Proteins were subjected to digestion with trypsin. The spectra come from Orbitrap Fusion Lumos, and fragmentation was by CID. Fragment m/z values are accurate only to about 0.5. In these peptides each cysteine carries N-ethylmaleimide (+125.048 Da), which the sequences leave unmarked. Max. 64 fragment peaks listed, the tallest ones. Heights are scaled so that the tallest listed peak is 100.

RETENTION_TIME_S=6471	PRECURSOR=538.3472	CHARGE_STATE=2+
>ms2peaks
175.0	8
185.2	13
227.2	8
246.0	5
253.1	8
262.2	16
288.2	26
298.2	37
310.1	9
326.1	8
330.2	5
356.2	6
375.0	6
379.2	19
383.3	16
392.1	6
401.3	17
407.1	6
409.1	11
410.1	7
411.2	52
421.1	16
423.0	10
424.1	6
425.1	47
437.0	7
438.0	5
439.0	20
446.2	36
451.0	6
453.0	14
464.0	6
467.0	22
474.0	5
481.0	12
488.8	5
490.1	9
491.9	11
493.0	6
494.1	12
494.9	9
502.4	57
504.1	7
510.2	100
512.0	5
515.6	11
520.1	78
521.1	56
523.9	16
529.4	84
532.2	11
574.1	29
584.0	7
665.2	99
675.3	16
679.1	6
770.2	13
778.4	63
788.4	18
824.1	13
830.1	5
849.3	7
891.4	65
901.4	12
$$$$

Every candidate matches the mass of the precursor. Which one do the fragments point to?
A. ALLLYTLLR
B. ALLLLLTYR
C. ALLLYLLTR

ALLLYTLLR, labeled A. Tally of matched b and y ions: 15 for A, 11 for B and 11 for C.

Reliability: almost certain
Peak identities:
y1: 175.0
b2: 185.2
y2: 288.2
b3: 298.2
y3-H2O or a4: 383.3
y3: 401.3
b4: 411.2
y7++: 446.2
y4: 502.4
parent-H2O++: 529.4
b5: 574.1
y5: 665.2
b6: 675.3
y6: 778.4
b7: 788.4
y7: 891.4
b8: 901.4